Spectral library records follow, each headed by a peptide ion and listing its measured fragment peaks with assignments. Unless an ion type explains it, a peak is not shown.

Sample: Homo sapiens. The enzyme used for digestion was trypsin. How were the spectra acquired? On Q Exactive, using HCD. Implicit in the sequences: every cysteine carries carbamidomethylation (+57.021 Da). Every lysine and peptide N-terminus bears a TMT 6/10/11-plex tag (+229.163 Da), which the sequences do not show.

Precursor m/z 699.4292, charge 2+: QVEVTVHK
• 230.170 / 100 (whole tag)
• 330.234 / 21 (a_1)
• 358.229 / 58 (b_1)
• 376.276 / 67 (y_1)
• 429.302 / 6 (a_2)
• 457.296 / 21 (b_2)
• 513.335 / 65 (y_2)
• 558.344 / 6 (a_3)
• 586.340 / 55 (b_3)
• 612.404 / 13 (y_3)
• 685.407 / 26 (b_4)
• 690.419 / 5 (p-H2O^2)
• 690.922 / 6 (p-NH3^2)
• 713.452 / 22 (y_4)
• 768.446 / 15 (b_5-H2O)
• 786.452 / 42 (b_5)
• 812.520 / 15 (y_5)
• 867.515 / 12 (b_6-H2O)
• 885.525 / 25 (b_6)
• 941.560 / 8 (y_6)
• 1022.589 / 16 (b_7)
• 1040.624 / 23 (y_7)
Confidence: confident, 99%

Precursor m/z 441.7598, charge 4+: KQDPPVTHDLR
• 158.092 / 2 (y_1-NH3)
• 175.119 / 11 (y_1)
• 230.170 / 10 (whole tag)
• 239.113 / 3 (internal-TH)
• 253.093 / 3 (internal-HD)
• 270.647 / 7 (y_4^2)
• 271.176 / 2 (y_2-NH3)
• 288.203 / 33 (y_2)
• 294.217 / 5 (b_1^2)
• 354.140 / 3 (internal-THD)
• 358.247 / 7 (b_2^2)
• 403.230 / 7 (y_3)
• 406.756 / 3 (b_3-H2O^2)
• 415.760 / 100 (b_3^2)
• 464.287 / 20 (b_4^2)
• 512.813 / 4 (b_5^2)
• 540.289 / 6 (y_4)
• 562.347 / 3 (b_6^2)
• 641.336 / 11 (y_5)
• 740.404 / 3 (y_6)
• 837.455 / 3 (y_7)
Confidence: confident, 99%